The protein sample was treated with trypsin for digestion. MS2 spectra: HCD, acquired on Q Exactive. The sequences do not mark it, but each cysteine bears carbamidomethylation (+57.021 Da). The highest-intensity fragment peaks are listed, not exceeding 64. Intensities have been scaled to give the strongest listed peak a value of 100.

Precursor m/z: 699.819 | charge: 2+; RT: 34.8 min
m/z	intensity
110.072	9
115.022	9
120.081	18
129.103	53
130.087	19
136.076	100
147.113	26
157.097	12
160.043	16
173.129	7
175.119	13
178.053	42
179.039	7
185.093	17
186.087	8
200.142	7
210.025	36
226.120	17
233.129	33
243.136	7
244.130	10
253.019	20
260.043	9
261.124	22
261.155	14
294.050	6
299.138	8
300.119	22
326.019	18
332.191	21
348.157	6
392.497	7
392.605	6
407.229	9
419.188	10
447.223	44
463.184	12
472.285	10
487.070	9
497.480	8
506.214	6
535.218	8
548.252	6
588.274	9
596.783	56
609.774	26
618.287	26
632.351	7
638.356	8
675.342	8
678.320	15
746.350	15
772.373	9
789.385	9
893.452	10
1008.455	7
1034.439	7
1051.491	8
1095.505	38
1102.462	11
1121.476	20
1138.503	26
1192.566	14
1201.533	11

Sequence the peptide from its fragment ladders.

The precursor is at m/z 699.819, its charge is 2+, and its neutral mass is 1397.623 Da.

Start at 19.018 (water plus a proton) and follow the y series from the C-terminus:
y1 147.113: +128.095 = K
y2 261.155: +114.042 = N
y3 332.191: +71.036 = A
y4 447.223: +115.032 = D
y6 675.342: +228.119 = a gap, perhaps D + L/I, or E + V
y7 789.385: +114.043 = N
y9 1051.491: +262.106 = a gap, perhaps D + F
y10 1138.503: +87.012 = S
Interval from the last y ion to the full peptide (MH+): 260.13 = a gap, perhaps L/I + M(+15.99), or P + Y

For the b series, read from the N-terminus and start from a proton (1.007):
b2 261.124: +260.117 = a gap, perhaps L/I + M(+15.99), or P + Y
b3 348.157: +87.033 = S
b4 463.184: +115.027 = D

Given the precursor mass, the b ion at 463.184 and the y ion at 789.385 break bonds that are 147.07 apart: F

Reading, N- to C-terminus: <260.117>SDFN<228.119>DANK (unresolved stretches are given as masses).

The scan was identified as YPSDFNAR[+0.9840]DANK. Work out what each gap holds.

Gap 260.117 -> YP (260.116)
Gap 228.119 -> AR[+0.9840] (228.122)
The peptide's calculated mass is 1397.621 Da.

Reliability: 90%
Peak annotations: 136.076 [immonium Y], 129.103 [y_1-H2O+], 447.223 [y_4+], 233.129 [a_2+], 609.774 [y_11-NH3++], 618.287 [y_11++], 1138.503 [y_10+], 147.113 [y_1+], 261.124 [b_2+], 300.119 [internal PSD], 332.191 [y_3+], 1121.476 [y_10-NH3+], 130.087 [y_1-NH3+], 120.081 [immonium F], 185.093 [internal PS], 261.155 [y_2+], 463.184 [b_4+], 157.097 [internal PS-CO], 244.130 [y_2-NH3+], 789.385 [y_7+], 772.373 [y_7-NH3+], 675.342 [y_6+], 1051.491 [y_9+], 186.087 [internal NA], 1034.439 [y_9-NH3+], 348.157 [b_3+]